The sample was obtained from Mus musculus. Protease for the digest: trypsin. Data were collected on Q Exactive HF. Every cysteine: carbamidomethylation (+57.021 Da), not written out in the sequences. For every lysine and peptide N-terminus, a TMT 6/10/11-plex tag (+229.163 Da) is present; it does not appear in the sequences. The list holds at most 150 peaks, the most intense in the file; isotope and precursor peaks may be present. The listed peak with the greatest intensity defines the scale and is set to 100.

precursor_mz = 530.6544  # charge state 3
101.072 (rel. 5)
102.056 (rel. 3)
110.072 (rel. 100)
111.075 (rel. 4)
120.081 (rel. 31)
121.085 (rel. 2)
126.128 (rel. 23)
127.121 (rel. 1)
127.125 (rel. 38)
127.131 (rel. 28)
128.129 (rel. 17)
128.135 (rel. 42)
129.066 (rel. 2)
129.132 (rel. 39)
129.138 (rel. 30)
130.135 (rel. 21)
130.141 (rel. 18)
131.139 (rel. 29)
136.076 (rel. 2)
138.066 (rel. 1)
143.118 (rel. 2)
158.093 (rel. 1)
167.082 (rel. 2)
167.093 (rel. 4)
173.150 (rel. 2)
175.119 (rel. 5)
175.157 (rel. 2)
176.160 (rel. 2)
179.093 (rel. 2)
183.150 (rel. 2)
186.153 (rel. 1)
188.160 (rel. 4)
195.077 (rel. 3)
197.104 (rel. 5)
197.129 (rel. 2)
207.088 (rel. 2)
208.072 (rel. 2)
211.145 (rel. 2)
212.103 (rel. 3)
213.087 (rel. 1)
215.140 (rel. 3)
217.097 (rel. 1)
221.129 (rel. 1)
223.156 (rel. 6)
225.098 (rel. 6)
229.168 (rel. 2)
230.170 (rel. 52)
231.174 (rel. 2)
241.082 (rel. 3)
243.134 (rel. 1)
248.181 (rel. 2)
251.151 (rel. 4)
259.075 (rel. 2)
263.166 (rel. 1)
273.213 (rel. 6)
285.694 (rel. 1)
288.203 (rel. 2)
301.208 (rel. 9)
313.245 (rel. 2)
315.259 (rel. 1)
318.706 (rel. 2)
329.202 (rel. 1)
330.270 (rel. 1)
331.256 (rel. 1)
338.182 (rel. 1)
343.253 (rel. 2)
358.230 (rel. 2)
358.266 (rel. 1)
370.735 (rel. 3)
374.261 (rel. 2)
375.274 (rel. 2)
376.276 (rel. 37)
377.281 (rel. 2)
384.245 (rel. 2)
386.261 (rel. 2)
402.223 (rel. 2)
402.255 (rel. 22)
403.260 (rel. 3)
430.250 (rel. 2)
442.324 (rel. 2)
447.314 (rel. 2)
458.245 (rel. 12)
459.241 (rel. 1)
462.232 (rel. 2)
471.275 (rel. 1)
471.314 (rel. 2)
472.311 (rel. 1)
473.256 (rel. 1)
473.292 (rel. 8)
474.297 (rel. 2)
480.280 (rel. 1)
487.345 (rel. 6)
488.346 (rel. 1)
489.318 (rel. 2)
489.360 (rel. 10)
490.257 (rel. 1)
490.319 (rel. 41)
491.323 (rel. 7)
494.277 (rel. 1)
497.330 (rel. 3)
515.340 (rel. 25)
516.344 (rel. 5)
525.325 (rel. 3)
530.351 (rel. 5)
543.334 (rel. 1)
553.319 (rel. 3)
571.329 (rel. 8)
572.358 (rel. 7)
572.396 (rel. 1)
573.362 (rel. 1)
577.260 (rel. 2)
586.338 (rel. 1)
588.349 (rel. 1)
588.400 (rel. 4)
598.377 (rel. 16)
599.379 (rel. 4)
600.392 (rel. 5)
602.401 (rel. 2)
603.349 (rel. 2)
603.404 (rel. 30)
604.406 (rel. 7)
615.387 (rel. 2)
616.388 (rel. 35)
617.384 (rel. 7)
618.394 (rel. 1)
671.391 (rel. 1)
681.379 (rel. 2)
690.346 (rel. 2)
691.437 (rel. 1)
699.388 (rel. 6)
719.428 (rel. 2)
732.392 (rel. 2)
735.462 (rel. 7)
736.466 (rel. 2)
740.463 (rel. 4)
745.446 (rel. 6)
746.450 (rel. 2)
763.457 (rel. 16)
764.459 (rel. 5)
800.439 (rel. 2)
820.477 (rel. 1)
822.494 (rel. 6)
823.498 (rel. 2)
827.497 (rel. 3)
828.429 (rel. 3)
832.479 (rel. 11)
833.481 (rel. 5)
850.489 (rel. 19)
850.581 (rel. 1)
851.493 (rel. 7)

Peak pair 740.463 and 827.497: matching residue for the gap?
With a residue mass of 87.032, serine (S) matches the gap of 87.034.

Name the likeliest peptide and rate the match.
- ATLTFSHLNK (confidence 99%)

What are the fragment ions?
immonium H 110.072; immonium H iso1 111.075; immonium F 120.081; immonium F iso1 121.085; reporter ion 126.128; reporter ion 127.121; reporter ion 127.125; reporter ion 127.131; reporter ion 128.129; reporter ion 128.135; reporter ion 129.132; reporter ion 129.138; reporter ion 130.135; reporter ion 130.141; reporter ion 131.139; internal SH-CO 197.104; internal TL-H2O 197.129; internal SH-H2O 207.088; internal TL 215.140; internal HL-CO 223.156; internal SH 225.098; whole tag 230.170; whole tag iso1 231.174; internal HL 251.151; a1 273.213; b1 301.208; internal SHL 338.182; y1-H2O 358.266; y4++ 370.735; a2 374.261; y1 376.276; y1 iso1 377.281; b2-H2O 384.245; b2 402.255; b2 iso1 403.260; y2-H2O 472.311; y2-NH3 473.292; y2-NH3 iso1 474.297; a3 487.345; a3 iso1 488.346; y2 490.319; y2 iso1 491.323; b7++ 494.277; b3-H2O 497.330; b3 515.340; b3 iso1 516.344; y8-NH3++ 586.338; b4-H2O 598.377; b4-H2O iso1 599.379; y3 603.404; y3 iso1 604.406; b4 616.388; a5 735.462; a5 iso1 736.466; y4 740.463; b5-H2O 745.446; b5-H2O iso1 746.450; b5 763.457; b5 iso1 764.459; a6 822.494; a6 iso1 823.498; y5 827.497; b6-H2O 832.479; b6-H2O iso1 833.481; b6 850.489; b6 iso1 851.493